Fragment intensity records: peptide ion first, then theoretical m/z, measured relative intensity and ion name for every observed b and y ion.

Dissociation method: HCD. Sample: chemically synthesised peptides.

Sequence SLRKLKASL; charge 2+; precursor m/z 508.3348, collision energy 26
productMz:132.102 rel_int:422 label:y1
productMz:201.123 rel_int:389 label:b2
productMz:219.134 rel_int:326 label:y2
productMz:290.171 rel_int:114 label:y3
productMz:357.224 rel_int:90 label:b3
productMz:363.753 rel_int:389 label:b6²⁺
productMz:399.271 rel_int:859 label:b7²⁺
productMz:418.266 rel_int:136 label:y4
productMz:442.787 rel_int:999 label:b8²⁺
productMz:598.404 rel_int:138 label:b5
productMz:726.498 rel_int:396 label:b6
productMz:797.536 rel_int:211 label:b7

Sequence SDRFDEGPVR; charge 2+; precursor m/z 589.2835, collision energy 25
productMz:175.119 rel_int:297 label:y1
productMz:203.066 rel_int:42 label:b2
productMz:359.167 rel_int:75 label:b3
productMz:371.240 rel_int:21 label:y3
productMz:404.167 rel_int:17 label:b7²⁺
productMz:428.262 rel_int:506 label:y4
productMz:452.693 rel_int:47 label:b8²⁺
productMz:488.254 rel_int:999 label:y8²⁺
productMz:502.228 rel_int:16 label:b9²⁺
productMz:506.236 rel_int:16 label:b4
productMz:545.767 rel_int:24 label:y9²⁺
productMz:557.304 rel_int:691 label:y5
productMz:621.263 rel_int:681 label:b5
productMz:672.331 rel_int:85 label:y6
productMz:750.305 rel_int:297 label:b6
productMz:807.327 rel_int:104 label:b7
productMz:819.400 rel_int:120 label:y7
productMz:1003.448 rel_int:137 label:b9

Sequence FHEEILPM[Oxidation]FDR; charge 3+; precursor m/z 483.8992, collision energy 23
productMz:175.119 rel_int:28 label:y1
productMz:219.111 rel_int:3 label:y3²⁺
productMz:285.135 rel_int:43 label:b2
productMz:290.146 rel_int:11 label:y2
productMz:328.656 rel_int:11 label:b5²⁺
productMz:341.155 rel_int:999 label:y5²⁺
productMz:385.198 rel_int:22 label:b6²⁺
productMz:397.697 rel_int:49 label:y6²⁺
productMz:414.177 rel_int:21 label:b3
productMz:433.724 rel_int:23 label:b7²⁺
productMz:437.214 rel_int:99 label:y3
productMz:543.220 rel_int:131 label:b4
productMz:584.250 rel_int:70 label:y4
productMz:638.289 rel_int:16 label:b10²⁺
productMz:651.811 rel_int:4 label:y10²⁺
productMz:656.304 rel_int:687 label:b5
productMz:681.302 rel_int:694 label:y5
productMz:769.388 rel_int:283 label:b6
productMz:794.387 rel_int:9 label:y6
productMz:1013.476 rel_int:3 label:b8

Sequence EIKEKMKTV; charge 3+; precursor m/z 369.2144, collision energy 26
productMz:118.086 rel_int:216 label:y1
productMz:219.134 rel_int:108 label:y2
productMz:347.229 rel_int:145 label:y3
productMz:432.255 rel_int:307 label:y7²⁺
productMz:444.255 rel_int:63 label:b7²⁺
productMz:478.269 rel_int:175 label:y4
productMz:488.797 rel_int:49 label:y8²⁺
productMz:494.778 rel_int:999 label:b8²⁺
productMz:735.407 rel_int:45 label:y6

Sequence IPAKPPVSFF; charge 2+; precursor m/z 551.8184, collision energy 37
productMz:166.086 rel_int:421 label:y1
productMz:211.144 rel_int:96 label:b2
productMz:282.181 rel_int:47 label:b3
productMz:302.694 rel_int:19 label:b6²⁺
productMz:313.155 rel_int:261 label:y2
productMz:400.187 rel_int:18 label:y3
productMz:410.276 rel_int:71 label:b4
productMz:495.276 rel_int:171 label:y9²⁺
productMz:507.329 rel_int:26 label:b5
productMz:596.308 rel_int:73 label:y5
productMz:604.382 rel_int:6 label:b6
productMz:693.361 rel_int:999 label:y6
productMz:703.450 rel_int:31 label:b7
productMz:790.482 rel_int:79 label:b8
productMz:821.456 rel_int:136 label:y7
productMz:892.493 rel_int:177 label:y8
productMz:937.551 rel_int:27 label:b9
productMz:989.545 rel_int:112 label:y9